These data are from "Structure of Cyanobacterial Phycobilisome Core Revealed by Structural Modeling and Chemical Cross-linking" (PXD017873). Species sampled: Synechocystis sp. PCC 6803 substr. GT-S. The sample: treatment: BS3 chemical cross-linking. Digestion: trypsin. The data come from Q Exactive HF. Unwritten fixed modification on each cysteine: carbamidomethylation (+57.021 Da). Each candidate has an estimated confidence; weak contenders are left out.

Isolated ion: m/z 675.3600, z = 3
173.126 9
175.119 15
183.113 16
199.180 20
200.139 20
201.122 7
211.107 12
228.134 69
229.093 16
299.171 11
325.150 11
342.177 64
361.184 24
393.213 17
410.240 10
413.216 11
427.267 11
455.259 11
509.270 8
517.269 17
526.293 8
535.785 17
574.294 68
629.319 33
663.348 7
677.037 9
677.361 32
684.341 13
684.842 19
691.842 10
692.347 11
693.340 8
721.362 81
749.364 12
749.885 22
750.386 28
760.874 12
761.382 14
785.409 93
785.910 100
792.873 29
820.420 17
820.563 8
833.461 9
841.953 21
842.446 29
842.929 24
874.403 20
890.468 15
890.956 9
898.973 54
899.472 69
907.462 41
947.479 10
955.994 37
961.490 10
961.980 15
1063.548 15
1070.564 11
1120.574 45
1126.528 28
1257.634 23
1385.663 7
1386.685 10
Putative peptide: INNIAIQHGGVSVFGGVGER
Match confidence: 99%
Close rivals: -
Modifications: none; Error: -0.9 ppm; Share of listed intensity explained: 71%; Backbone bonds with an ion: 14 of 19; Protein: ATP synthase subunit beta (atpD, P26527); Position in protein: 176-195; Taxon: Synechocystis sp.; Precursor neutral mass: 2023.058 Da; Peptide ends: one end was not made by the enzyme
Peak labels:
173.126 9 ?
175.119 15 y1
183.113 16 ?
199.180 20 ?
200.139 20 a2
201.122 7 ?
211.107 12 b2-NH3
228.134 69 b2
229.093 16 int(NN)
299.171 11 int(NIA)
325.150 11 b3-NH3
342.177 64 b3
361.184 24 y3
393.213 17 ?
410.240 10 ?
413.216 11 int(NNIA)
427.267 11 a4
455.259 11 b4
509.270 8 b5-NH3
517.269 17 y5
526.293 8 b5
535.785 17 ?
574.294 68 y6
629.319 33 y13++
663.348 7 ?
677.037 9 ?
677.361 32 ?
684.341 13 y14-H2O++
684.842 19 y14-H2O++ isotope
691.842 10 ?
692.347 11 ?
693.340 8 ?
721.362 81 y7
749.364 12 ?
749.885 22 y15++
750.386 28 y15++ isotope
760.874 12 ?
761.382 14 ?
785.409 93 y16++
785.910 100 y16++ isotope
792.873 29 ?
820.420 17 ?
820.563 8 ?
833.461 9 ?
841.953 21 y17++
842.446 29 ?
842.929 24 ?
874.403 20 ?
890.468 15 ?
890.956 9 ?
898.973 54 y18++
899.472 69 y18++ isotope
907.462 41 y9
947.479 10 y19-NH3++
955.994 37 y19++
961.490 10 ?
961.980 15 ?
1063.548 15 y11
1070.564 11 ?
1120.574 45 y12
1126.528 28 ?
1257.634 23 y13
1385.663 7 ?
1386.685 10 ?